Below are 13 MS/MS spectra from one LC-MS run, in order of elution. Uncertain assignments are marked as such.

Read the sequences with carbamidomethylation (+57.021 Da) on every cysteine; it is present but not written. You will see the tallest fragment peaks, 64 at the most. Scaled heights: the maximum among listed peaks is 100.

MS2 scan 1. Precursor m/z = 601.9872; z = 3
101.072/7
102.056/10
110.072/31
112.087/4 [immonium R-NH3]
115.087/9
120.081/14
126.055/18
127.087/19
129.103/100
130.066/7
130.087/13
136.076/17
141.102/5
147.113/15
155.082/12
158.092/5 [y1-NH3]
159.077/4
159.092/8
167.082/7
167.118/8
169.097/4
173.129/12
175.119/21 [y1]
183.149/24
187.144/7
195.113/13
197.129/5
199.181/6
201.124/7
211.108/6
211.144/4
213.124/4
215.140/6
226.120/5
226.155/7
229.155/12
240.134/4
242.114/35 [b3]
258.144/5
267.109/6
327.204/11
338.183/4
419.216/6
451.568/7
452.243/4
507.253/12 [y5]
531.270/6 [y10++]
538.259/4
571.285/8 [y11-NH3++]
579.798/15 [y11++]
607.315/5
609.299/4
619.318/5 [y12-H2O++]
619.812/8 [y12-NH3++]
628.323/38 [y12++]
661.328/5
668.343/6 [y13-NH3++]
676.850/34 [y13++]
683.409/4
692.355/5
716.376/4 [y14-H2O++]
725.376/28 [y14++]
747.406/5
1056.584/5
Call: SGPLPPPPPVSRN[Deamidated]GSTSR, probable, 90%
Formula: C77H126N24O26

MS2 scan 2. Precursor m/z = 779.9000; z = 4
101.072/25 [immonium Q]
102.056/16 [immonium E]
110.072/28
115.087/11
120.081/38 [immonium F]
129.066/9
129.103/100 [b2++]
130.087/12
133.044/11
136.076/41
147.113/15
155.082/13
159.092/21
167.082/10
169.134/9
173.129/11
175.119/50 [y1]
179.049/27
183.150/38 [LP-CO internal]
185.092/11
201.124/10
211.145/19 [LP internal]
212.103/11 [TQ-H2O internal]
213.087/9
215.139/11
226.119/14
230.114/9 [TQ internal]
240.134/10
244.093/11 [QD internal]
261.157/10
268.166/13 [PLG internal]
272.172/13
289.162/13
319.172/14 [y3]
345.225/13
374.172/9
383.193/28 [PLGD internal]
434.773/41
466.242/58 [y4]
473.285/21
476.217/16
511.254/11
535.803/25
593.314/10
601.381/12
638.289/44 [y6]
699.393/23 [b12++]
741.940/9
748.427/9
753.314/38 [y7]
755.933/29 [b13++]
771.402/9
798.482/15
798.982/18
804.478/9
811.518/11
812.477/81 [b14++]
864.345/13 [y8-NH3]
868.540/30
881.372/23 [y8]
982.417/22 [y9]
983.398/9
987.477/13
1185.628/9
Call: KKEKEVVVRADDLLPLGDQ[Deamidated]TQDGDFGSR, likely, 70%; or KKEKEVVVRADDLLPLGDQTQDGDFGSR at M+1, unlikely, 15%

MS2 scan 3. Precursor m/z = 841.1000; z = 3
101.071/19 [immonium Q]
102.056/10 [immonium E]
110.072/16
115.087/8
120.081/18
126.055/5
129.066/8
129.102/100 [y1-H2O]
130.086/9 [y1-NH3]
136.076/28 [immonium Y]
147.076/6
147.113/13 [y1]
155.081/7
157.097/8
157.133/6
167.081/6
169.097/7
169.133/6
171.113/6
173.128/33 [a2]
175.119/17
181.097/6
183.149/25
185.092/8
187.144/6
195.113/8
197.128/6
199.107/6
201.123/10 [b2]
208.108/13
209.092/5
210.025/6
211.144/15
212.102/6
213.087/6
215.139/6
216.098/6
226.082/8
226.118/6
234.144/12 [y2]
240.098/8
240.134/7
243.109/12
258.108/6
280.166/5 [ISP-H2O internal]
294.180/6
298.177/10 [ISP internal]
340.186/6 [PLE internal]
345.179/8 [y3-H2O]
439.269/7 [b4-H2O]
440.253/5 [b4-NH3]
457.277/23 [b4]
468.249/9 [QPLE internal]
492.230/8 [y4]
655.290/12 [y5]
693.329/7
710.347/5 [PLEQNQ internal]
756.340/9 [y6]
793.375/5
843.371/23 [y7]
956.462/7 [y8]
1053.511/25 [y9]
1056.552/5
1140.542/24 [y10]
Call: SLKQPLEQNQTISPLSTYEESK at M+1, probable, 90%
Formula: C109H178N28O40

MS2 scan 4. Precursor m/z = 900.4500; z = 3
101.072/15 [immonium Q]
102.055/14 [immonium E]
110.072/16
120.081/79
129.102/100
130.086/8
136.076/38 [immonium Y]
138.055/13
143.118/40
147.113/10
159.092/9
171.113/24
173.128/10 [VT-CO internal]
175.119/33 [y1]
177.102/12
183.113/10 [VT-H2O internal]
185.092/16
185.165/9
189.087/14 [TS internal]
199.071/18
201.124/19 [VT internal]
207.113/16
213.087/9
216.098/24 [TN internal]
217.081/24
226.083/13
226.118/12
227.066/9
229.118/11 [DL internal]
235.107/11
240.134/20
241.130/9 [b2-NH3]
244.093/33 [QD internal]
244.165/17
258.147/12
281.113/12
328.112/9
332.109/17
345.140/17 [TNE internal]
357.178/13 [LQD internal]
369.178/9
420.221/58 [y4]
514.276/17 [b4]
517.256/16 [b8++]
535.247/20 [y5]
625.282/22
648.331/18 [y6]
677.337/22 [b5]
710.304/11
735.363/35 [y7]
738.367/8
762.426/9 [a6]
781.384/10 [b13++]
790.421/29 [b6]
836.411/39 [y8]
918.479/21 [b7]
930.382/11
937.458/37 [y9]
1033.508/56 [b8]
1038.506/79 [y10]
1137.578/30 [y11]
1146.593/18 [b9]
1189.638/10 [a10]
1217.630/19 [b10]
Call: TRQQYLQDLATNEVTTTSLDSASR at M+1, probable, 90%
Formula: C111H184N34O44

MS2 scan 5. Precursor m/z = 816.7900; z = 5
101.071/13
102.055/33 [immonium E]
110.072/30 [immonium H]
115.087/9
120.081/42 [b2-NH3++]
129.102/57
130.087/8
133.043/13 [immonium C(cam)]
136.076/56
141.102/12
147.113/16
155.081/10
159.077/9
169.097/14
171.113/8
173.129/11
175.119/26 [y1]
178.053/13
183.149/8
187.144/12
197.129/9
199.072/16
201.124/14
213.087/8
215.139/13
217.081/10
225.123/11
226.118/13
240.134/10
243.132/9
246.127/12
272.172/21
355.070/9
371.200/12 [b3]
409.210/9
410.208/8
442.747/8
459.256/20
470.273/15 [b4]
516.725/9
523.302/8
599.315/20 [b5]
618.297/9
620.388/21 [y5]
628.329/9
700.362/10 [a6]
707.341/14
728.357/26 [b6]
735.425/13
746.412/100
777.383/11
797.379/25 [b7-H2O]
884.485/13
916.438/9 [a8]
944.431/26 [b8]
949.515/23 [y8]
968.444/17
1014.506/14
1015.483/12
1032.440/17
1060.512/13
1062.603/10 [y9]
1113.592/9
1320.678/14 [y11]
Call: RVDVEESEASSSVSISHSASATGNVCIEEIDVDGKFIR, probable, 90%
Formula: C169H275N49O66S

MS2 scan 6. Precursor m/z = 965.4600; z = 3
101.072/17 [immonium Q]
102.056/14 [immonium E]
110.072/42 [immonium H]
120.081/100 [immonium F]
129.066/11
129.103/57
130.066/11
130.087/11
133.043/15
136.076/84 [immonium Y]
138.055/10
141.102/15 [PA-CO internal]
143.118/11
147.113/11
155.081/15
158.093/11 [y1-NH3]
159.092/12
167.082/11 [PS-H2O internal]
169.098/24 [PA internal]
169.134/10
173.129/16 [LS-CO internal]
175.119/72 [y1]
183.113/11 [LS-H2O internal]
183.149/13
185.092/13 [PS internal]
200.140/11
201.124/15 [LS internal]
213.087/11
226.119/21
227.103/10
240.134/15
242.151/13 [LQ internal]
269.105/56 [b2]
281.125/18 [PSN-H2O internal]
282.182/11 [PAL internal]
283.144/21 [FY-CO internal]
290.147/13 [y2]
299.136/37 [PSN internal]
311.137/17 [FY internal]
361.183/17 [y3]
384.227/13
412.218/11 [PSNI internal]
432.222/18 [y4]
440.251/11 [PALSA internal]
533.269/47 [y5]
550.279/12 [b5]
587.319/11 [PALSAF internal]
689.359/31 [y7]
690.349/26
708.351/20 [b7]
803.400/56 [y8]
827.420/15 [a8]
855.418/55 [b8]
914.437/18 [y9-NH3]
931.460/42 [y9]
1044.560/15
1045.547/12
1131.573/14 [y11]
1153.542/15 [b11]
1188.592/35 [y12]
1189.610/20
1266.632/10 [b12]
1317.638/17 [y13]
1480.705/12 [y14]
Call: MHPALSAFPSNIFYEGSLQNGVTAADR at M+1, probable, 85%
Formula: C128H193N35O40S

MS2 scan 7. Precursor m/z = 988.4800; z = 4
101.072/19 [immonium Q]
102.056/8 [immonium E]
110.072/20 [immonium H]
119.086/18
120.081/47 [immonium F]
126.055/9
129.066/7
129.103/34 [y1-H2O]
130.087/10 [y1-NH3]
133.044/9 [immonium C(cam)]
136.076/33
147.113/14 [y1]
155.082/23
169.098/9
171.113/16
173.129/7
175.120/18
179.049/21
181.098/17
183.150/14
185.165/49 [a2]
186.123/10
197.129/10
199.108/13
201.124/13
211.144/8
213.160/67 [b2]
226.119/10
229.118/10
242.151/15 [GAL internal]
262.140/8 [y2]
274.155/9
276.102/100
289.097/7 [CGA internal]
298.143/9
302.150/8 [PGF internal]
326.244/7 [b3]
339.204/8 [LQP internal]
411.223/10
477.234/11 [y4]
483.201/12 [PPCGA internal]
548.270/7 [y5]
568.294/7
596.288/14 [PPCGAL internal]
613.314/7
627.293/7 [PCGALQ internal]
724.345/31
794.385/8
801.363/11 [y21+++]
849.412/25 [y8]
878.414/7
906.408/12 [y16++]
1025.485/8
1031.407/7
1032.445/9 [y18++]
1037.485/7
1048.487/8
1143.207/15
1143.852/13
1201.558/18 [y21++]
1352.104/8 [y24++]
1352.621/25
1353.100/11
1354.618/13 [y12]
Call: VLLPTPPCGALQPGFPLQHDGERDPFTCPGFASQDK at M+1, probable, 85%
Formula: C176H265N47O53S2

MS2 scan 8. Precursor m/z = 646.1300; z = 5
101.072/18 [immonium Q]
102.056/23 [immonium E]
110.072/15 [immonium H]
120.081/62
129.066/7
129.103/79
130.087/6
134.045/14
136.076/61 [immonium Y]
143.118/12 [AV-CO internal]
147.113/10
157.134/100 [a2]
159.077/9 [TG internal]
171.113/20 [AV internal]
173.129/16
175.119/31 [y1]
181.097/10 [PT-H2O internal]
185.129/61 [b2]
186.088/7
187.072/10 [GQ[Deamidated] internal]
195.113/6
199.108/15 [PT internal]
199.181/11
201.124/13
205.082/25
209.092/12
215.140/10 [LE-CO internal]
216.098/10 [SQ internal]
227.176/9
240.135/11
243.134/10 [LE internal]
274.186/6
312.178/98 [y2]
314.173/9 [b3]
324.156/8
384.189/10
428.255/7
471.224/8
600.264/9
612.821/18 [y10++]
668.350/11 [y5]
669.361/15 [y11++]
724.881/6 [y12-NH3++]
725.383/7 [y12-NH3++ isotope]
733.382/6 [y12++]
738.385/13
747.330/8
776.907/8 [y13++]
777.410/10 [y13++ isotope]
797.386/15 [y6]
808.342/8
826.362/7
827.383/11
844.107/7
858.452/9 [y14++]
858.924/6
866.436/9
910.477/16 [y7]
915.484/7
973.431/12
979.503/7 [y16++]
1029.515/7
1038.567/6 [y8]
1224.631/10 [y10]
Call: ALEPTGQ[Deamidated]SGEAVKELYSQLGEKLEQLDHR, likely, 80%; or ALEPTGQSGEAVKELYSQLGEKLEQLDHR at M+1, unlikely, 10%; or ALEPTGQSGEAVKELYSQ[Deamidated]LGEKLEQLDHR, unlikely, 5%

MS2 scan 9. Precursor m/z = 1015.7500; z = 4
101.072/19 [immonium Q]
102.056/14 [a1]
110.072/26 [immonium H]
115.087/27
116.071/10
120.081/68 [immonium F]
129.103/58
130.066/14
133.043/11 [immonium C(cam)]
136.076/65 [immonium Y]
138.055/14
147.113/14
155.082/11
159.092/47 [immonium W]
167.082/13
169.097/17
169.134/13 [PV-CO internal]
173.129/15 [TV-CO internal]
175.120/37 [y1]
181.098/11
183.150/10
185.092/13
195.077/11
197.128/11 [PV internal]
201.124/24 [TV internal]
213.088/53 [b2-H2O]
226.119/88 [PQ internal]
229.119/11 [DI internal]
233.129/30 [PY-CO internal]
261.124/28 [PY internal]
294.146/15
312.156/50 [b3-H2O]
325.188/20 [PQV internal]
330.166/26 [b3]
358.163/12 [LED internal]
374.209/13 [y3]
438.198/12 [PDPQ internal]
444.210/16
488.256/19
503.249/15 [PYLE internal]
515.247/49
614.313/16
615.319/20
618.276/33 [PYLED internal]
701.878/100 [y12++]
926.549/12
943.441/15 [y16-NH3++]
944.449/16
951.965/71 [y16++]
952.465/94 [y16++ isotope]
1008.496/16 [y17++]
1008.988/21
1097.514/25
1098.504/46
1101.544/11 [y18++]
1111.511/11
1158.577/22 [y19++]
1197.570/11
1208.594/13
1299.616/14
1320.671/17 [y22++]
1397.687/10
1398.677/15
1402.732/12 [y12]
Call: ETVFPYLEDIPDPQVNWIPCQDPHRFGHTPVQAR at M+1, probable, 90%
Formula: C184H268N50O53S

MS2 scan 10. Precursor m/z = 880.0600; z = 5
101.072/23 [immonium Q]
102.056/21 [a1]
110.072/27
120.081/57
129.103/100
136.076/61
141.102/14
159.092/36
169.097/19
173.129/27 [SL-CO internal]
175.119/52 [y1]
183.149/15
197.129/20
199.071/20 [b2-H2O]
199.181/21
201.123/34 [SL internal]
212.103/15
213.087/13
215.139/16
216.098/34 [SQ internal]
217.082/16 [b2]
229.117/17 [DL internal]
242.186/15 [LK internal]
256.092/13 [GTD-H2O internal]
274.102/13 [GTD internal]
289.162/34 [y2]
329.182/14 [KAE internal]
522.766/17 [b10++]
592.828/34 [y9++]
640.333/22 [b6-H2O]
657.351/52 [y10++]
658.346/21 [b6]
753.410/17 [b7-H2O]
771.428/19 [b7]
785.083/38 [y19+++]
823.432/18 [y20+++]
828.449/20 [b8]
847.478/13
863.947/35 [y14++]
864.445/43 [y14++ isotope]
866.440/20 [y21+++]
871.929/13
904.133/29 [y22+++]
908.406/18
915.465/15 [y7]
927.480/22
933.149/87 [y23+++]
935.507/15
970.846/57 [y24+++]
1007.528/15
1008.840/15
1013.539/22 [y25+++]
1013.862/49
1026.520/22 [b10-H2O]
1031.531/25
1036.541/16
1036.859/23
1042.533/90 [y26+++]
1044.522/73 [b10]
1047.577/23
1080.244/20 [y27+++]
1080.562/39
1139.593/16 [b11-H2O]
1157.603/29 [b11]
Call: ESLKAELGTDLLSQLSLEDQKRVDALNDEIRQLQQENR at M+1, likely, 70%; or ESLKAELGTDLLSQ[Deamidated]LSLEDQKRVDALNDEIRQLQQENR, unlikely, 10%; or ESLKAELGTDLLSQLSLEDQ[Deamidated]KRVDALNDEIRQLQQENR, unlikely, 5%

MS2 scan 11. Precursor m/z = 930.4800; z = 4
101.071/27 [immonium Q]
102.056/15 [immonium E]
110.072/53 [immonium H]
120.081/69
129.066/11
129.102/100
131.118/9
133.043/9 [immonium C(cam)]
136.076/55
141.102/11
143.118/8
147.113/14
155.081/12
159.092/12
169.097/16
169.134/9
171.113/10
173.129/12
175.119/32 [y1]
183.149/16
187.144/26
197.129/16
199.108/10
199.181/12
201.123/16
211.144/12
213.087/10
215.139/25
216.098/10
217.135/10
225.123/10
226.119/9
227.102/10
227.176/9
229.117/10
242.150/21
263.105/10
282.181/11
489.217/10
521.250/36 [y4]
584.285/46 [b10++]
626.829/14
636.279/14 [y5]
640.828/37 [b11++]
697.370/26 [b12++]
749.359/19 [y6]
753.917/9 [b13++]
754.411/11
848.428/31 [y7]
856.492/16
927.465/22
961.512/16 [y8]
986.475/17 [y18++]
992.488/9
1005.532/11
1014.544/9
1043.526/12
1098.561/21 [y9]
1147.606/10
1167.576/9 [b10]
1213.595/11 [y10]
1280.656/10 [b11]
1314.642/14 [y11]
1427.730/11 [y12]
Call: KLSQLHEESDLLLQIGDASDVLTDHIVLDSVCR, probable, 90%
Formula: C159H264N44O56S

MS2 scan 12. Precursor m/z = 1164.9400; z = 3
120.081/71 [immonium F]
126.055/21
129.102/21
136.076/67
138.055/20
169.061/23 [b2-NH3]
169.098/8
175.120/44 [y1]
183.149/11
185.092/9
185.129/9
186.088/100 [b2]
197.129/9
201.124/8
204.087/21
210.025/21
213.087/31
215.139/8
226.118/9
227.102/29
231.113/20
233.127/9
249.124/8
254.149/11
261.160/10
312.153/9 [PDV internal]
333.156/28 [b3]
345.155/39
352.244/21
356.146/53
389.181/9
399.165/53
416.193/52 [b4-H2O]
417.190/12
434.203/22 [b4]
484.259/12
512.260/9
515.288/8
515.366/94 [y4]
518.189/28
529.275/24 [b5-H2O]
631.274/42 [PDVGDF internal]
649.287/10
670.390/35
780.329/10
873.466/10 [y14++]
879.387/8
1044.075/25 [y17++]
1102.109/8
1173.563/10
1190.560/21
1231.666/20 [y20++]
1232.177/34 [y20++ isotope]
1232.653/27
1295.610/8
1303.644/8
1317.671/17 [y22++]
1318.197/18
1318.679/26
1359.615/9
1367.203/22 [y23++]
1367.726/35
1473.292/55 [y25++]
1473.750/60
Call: ANFTLPDVGDFLDEVLFIELQREEADKLVR at M+1, possible, 50%; or ANFTLPDVGDFLDEVLFIELQ[Deamidated]REEADKLVR, possible, 40%

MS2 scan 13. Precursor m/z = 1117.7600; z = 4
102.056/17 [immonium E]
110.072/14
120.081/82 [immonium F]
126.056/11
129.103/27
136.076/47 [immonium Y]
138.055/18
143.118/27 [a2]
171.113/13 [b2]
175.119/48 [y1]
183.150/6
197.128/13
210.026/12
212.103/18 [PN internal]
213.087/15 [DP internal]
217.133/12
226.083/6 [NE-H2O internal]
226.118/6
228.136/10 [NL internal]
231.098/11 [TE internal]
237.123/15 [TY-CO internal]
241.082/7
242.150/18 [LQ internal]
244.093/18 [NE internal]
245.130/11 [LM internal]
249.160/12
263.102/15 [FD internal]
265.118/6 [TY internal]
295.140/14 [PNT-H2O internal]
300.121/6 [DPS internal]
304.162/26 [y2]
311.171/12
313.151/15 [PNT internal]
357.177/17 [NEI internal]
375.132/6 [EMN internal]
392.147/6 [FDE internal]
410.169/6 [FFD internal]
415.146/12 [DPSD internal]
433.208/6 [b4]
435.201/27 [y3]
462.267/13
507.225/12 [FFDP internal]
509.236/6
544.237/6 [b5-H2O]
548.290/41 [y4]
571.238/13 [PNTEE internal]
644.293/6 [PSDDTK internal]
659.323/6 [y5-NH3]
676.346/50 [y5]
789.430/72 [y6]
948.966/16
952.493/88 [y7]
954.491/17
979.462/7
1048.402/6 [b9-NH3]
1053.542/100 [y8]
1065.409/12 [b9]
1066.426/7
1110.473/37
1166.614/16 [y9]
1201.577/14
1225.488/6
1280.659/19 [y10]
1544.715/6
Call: GLFDEEMNEILTDPSDDTKGFFDPNTEENLTYLQLMER at M+1, probable, 85%; or GLFDEEMNEILTDPSDDTKGFFDPN[Deamidated]TEENLTYLQLMER, unlikely, 5%
Formula: C194H292N46O71S2

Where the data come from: Sample organism: Homo sapiens. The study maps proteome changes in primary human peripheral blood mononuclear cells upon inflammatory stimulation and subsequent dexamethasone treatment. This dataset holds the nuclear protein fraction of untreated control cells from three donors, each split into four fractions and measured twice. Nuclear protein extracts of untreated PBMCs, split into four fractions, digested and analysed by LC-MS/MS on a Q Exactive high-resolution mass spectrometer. Proteolysis: trypsin. Fragmented using HCD.